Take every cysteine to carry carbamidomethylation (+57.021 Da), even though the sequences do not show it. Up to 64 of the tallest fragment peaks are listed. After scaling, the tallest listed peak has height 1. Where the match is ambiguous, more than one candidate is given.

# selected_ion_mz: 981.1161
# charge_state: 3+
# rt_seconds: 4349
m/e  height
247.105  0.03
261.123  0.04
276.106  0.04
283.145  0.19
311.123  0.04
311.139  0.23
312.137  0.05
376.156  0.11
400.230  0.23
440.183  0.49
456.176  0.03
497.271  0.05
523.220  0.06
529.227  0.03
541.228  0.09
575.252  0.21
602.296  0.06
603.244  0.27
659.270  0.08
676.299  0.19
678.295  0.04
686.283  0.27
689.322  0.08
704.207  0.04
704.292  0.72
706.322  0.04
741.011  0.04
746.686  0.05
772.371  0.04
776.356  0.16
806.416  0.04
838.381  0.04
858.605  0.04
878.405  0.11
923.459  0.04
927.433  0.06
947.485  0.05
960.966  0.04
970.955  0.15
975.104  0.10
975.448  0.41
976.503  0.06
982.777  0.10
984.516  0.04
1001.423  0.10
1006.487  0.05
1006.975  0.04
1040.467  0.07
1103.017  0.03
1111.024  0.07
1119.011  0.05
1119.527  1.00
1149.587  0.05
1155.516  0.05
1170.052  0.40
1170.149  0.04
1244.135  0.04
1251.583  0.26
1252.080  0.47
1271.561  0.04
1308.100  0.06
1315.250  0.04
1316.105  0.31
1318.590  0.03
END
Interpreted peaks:
400.230	y3 +PQR
602.296	y5 +SD
689.322	y6 +S
776.356	y7 +S
1040.467	y9 +TY
970.955	y16++
1006.487	y17++ +A
1119.527	y19++ +PE
1170.052	y20++ +T
1251.583	y21++ +Y
1316.105	y22++ +E
311.139	b2 +YF
440.183	b3 +E
603.244	b4 +Y
704.292	b5 +T
1001.423	b8 +PEA
1271.561	b21++
1111.024	y19-NH3++
686.283	b5-H2O
283.145	a2
575.252	a4
676.299	a5
975.104	precursor-H2O+++
975.448	precursor-NH3+++
261.123	internal-PY
541.228	internal-FEYT
1252.080	y21++ 13C
Best candidate: YFEYTPEAPYIHYINTYSSSDPQR
Confidence: 90%
Competing matches: none
PTMs: none
Theoretical neutral mass: 2940.3243 Da
Precursor error: +0.8 ppm
Intensity explained: 78%
Bond coverage: 11 of 23
Neutral mass: 2940.326 Da
Stretches of unproven order: Y1-F2, P6-E7, P9-N15, T16-Y17, S20-D21, P22-R24

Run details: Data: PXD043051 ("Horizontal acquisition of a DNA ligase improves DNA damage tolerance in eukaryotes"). Biological source: Adineta vaga. Conditions of this sample: material: whole animal soluble protein extract. Peptides were generated by digestion with trypsin. Tandem mass spectra were obtained on timsTOF Pro.